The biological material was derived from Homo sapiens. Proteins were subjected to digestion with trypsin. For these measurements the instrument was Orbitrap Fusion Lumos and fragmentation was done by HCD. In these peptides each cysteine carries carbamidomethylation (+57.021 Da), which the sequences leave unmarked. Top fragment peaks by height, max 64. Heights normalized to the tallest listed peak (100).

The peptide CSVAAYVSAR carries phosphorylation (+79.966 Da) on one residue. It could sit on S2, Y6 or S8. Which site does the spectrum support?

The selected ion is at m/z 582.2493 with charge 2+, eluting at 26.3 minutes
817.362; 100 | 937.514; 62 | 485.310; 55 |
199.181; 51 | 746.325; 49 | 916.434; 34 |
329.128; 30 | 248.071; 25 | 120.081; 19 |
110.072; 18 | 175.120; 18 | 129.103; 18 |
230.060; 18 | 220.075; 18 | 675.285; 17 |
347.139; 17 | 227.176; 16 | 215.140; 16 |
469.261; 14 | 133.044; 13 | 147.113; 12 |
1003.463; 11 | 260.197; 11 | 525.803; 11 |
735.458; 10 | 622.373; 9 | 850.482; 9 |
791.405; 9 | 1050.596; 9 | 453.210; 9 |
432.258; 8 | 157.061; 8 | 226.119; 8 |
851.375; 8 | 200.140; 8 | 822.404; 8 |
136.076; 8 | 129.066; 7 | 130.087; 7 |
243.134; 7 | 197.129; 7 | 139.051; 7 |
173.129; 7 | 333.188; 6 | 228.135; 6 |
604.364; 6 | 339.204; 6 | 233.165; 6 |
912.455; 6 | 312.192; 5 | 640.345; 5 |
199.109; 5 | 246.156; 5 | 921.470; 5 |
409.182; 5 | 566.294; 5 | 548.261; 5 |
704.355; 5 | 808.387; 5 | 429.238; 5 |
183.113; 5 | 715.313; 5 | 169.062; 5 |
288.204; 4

Position of the modification: Y6. Written out: CSVAAY[Phospho]VSAR. The site that agrees with y3+ at 333.188 and y4+ at 432.258 is Y6 and not S8. For y6+ at 746.325, y7+ at 817.362 and y8+ at 916.434, Y6 gives a match and placement on S2 gives none.

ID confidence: almost certain
Fragment annotation: 817.36 = y7+; 746.33 = y6+; 916.43 = y8+; 329.13 = b3-H2O+; 248.07 = b2+; 175.12 = y1+; 230.06 = b2-H2O+; 220.08 = a2+; 675.29 = y5+; 347.14 = b3+; 133.04 = a1+; 1003.46 = y9+; 432.26 = y4+; 136.08 = imm Y; 333.19 = y3+; 246.16 = y2+; 409.18 = y7++